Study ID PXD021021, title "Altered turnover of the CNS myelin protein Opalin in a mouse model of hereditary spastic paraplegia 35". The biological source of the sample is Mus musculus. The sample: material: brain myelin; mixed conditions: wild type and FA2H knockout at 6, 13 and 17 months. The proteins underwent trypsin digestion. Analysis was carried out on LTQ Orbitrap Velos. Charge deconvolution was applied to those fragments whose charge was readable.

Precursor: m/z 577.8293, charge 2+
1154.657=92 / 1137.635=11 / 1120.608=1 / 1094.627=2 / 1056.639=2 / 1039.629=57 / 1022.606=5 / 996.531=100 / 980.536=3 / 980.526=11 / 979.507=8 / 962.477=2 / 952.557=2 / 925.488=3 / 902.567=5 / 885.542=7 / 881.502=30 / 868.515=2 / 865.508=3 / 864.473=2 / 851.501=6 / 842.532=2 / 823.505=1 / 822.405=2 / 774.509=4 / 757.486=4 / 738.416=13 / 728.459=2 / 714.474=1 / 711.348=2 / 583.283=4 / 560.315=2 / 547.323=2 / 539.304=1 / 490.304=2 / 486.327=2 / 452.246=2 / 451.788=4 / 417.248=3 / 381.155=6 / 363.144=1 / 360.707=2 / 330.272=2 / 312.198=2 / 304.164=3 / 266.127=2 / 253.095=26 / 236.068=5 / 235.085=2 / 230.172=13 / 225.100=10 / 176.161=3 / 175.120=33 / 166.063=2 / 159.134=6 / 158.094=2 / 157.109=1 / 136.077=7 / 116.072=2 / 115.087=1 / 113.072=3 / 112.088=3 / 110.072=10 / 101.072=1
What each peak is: 175.120 [y1]; 304.164 [y2]; 417.248 [y3]; 774.509 [y4]; 902.567 [y5]; 451.788 [y5 2+]; 1039.629 [y6]; 253.095 [b2]; 381.155 [b3]; 738.416 [b4]; 851.501 [b5]; 980.536 [b6]; 157.109 [y1-H2O]; 158.094 [y1-NH3]; 757.486 [y4-NH3]; 885.542 [y5-NH3]; 1022.606 [y6-NH3]; 235.085 [b2-H2O]; 363.144 [b3-H2O]; 360.707 [b4-H2O 2+]; 225.100 [a2]; 823.505 [a5]; 1154.657 [precursor]; 728.459 [internal QK(tmt)LE]; 101.072 [immonium Q]; 110.072 [immonium H]; 112.088 [immonium R-NH3]; 230.172 [tag ion]
Putative IDs: {"DHQK(tmt)LER": 0.99}
Mods: a TMT 6/10/11-plex tag on K4
Molecular formula: C46[13C]4H84N15[15N]O15
Calculated monoisotopic mass: 1153.6407 Da
Share of listed intensity explained: 58%
Cleavages seen: 6 of 6
Precursor neutral mass: 1153.644 Da
Order not shown by the fragments: none